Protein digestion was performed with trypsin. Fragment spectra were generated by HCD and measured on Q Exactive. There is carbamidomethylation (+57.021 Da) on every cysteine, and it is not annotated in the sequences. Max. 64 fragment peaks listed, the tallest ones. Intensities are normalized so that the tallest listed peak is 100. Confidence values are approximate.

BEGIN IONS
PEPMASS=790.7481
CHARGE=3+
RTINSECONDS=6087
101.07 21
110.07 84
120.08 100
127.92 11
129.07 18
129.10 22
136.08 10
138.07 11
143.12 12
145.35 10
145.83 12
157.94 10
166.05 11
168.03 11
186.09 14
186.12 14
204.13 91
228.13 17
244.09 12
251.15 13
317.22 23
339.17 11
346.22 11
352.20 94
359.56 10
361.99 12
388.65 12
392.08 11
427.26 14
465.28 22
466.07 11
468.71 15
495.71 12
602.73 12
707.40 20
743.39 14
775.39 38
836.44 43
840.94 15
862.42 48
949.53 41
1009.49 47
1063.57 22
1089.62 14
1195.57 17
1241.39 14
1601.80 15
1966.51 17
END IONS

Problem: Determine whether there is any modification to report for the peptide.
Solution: Modifications to report: none.

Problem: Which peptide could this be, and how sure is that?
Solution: TLHILEELNLGQFSSDQQIGK
Assignment confidence: confident, 99%

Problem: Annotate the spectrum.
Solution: 101.07 = immonium Q, 110.07 = immonium H, 120.08 = immonium F, 129.10 = y1-H2O, 186.09 = internal-GQ, 186.12 = y2-H2O, 204.13 = y2, 228.13 = internal-LN, 244.09 = internal-DQ, 251.15 = internal-LH, 317.22 = y3, 352.20 = b3, 427.26 = y4-H2O, 465.28 = b4, 707.40 = b6, 775.39 = y7, 836.44 = b7, 862.42 = y8, 949.53 = b8, 1009.49 = y9, 1063.57 = b9

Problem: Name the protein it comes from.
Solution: 1-alkyl-2-acetylglycerophosphocholine esterase (Bm6172, A0A0I9N6R4), residues 230 to 250.

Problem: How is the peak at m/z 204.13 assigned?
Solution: At m/z 204.13 the ion is y2, which denotes the last 2 residues (GK), charge 1+.

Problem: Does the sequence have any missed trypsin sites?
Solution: Zero.

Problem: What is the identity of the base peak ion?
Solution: At m/z 120.08 the ion is immonium F, which denotes the immonium ion of phenylalanine.